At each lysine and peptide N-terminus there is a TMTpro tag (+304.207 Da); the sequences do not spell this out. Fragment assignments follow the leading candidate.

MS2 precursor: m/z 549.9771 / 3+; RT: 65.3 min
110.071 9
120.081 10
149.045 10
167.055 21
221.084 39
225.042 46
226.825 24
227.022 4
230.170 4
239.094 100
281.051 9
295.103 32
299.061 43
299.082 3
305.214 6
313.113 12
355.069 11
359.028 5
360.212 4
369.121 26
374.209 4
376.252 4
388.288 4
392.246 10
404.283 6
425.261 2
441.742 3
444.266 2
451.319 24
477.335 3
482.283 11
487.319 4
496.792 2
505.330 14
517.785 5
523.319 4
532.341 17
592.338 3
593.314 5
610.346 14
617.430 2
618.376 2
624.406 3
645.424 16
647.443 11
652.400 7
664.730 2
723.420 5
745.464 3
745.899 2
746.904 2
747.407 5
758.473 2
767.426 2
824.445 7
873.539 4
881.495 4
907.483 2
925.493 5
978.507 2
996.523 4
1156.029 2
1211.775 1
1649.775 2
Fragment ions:
- 425.261: y3 +IHR
- 482.283: y4 +G
- 610.346: y5 +Q
- 723.420: y6 +L
- 881.495: y8 +GT
- 996.523: y9 +D
- 392.246: b1 +S
- 505.330: b2 +L
- 652.400: b3 +F
- 767.426: b4 +D
- 824.445: b5 +G
- 925.493: b6 +T
- 593.314: y5-17
- 978.507: y9-18
- 487.319: b2-18
- 907.483: b6-18
- 477.335: a2
- 624.406: a3
- 110.071: Imm-H
- 120.081: Imm-F
- 305.214: intact tag
ID: SLFDGTLQGIHR, probability 99%
Modified residues: only the fixed ones | Calculated mass: 1646.9065 Da | Precursor error: +1.8 ppm | Bond coverage: 9 of 11 | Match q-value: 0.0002 | Neutral mass: 1646.909 Da | Order not shown by the fragments: I10-R12

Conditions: The proteins underwent trypsin digestion. Spectra from Orbitrap Fusion Lumos.